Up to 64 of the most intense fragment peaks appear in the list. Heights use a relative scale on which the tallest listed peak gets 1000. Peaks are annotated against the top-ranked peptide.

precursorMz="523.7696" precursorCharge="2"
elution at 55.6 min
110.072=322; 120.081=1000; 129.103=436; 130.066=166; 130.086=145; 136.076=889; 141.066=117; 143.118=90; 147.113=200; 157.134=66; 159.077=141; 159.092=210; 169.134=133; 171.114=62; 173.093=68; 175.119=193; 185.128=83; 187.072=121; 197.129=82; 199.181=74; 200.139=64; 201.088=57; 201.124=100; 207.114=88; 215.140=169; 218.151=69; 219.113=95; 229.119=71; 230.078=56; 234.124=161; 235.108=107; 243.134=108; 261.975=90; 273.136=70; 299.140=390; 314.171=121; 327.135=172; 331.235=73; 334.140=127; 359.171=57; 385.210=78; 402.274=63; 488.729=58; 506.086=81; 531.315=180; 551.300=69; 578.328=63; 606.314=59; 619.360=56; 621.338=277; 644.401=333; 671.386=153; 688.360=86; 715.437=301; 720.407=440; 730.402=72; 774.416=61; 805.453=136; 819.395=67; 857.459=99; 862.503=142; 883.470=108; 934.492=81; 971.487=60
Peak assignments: imm. F 120.081; imm. Y 136.076; y1 175.119; a2 299.140; b2 327.135; internal-FEG 334.140; y5 621.338; y6 720.407; y7 883.470
Proposed sequence: YYVFEGIR
Confidence: 98%
Theoretical neutral mass: 1045.5233 Da
Mass error: +1.3 ppm
Bonds covered: 4 of 7
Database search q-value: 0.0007
Protein: Cation-transporting ATPase 13A2 (atp13a2, A1A5E5)
Measured neutral mass: 1045.525 Da

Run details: Sample from Danio rerio. Sample details: material: gastrointestinal tract. The proteins had been digested by trypsin. MS instrument: Q Exactive HF | fragmentation: HCD.